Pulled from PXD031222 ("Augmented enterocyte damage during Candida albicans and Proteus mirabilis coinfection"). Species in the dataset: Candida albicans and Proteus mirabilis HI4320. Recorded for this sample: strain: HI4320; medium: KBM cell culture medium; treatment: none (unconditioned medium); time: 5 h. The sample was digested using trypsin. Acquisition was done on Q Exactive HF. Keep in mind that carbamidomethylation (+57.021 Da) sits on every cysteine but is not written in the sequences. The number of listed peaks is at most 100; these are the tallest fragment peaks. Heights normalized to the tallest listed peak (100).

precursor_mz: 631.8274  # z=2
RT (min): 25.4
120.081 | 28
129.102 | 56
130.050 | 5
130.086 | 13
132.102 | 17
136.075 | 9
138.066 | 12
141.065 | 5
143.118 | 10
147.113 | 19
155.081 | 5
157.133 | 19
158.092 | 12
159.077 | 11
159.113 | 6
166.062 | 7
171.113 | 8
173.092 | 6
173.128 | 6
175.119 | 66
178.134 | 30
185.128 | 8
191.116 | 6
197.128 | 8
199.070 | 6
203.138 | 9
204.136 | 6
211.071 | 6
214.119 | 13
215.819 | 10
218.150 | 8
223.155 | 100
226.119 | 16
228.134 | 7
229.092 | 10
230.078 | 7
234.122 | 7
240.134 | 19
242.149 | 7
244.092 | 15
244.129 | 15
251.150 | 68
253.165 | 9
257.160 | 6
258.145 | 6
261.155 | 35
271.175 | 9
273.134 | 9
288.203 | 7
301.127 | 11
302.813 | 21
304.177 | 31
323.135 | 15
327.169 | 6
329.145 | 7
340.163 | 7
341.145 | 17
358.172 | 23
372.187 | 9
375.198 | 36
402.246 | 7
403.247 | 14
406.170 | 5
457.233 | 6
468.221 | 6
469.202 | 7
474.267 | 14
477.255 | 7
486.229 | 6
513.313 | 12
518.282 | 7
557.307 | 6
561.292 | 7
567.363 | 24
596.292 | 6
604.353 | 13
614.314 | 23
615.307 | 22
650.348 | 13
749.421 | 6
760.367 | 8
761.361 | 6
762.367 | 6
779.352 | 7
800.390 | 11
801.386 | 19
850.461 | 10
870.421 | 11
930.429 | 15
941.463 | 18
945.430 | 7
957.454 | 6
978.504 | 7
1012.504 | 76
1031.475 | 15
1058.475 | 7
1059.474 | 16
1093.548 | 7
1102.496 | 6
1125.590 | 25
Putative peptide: HLAASTSGYSIR
Match probability: 0.99
PTMs: none; Calculated mass: 1261.6415 Da; Mass error: -1.0 ppm; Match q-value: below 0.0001; Protein match: Type VI secretion system tube protein Hcp (PMI2812, B4EZ52); Organism: Proteus mirabilis; Measured neutral mass: 1261.640 Da
Assignments: y1 (175.119), y2 (288.203), y9 (941.463), y10 (1012.504), y11 (1125.590), b2 (251.150), y1-NH3 (158.092), y2-NH3 (271.175), b3-H2O (304.177), a2 (223.155), immonium Y (136.075)